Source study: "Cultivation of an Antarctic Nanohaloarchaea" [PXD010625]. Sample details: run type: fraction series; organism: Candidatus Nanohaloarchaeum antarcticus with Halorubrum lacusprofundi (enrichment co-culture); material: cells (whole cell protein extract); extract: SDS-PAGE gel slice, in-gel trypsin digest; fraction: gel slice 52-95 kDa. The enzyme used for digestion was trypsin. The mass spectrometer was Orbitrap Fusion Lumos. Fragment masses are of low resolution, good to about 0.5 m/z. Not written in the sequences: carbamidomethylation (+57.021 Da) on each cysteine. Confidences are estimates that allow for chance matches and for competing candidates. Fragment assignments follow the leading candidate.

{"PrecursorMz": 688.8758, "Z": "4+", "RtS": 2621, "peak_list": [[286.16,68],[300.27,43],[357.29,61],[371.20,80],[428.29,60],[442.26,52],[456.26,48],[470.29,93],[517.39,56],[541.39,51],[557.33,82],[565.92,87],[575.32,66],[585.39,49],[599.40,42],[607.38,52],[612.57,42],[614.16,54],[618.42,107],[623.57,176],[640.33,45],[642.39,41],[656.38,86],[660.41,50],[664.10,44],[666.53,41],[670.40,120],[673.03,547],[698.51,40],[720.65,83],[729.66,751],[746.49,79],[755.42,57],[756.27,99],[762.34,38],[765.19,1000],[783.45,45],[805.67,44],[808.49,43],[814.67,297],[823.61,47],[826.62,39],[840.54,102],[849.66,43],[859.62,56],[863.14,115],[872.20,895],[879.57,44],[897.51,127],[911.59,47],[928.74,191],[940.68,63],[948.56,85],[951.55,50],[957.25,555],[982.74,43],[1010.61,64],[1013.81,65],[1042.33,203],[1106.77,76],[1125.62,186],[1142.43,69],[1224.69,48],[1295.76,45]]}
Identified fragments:
517.39	y4
618.42	y5 +T
746.49	y6 +Q
859.62	y7 +I
565.92	y9++ +RD
623.57	y10++ +D
673.03	y11++ +V
729.66	y12++ +L
765.19	y13++ +A
814.67	y14++ +V
872.20	y15++ +D
928.74	y16++ +I
957.25	y17++ +G
1013.81	y18++ +L
1042.33	y19++ +G
1106.77	y20++ +E
371.20	b4
470.29	b5 +V
541.39	b6 +A
670.40	b7 +E
840.54	b9 +GL
897.51	b10 +G
1010.61	b11 +I
1125.62	b12 +D
1224.69	b13 +V
1295.76	b14 +A
286.16	y2-NH3
863.14	y15-H2O++
879.57	b10-H2O
642.39	a7
Top candidate: AAIDVAEGLGIDVALVDRDIQTTIQR - confident, 99%
Formula: C118H202N34O41 | Monoisotopic mass: 2751.4767 Da | Mass error: -0.9 ppm | Matched intensity: 77% | Bonds covered: 18 of 25 | Precursor neutral mass: 2751.474 Da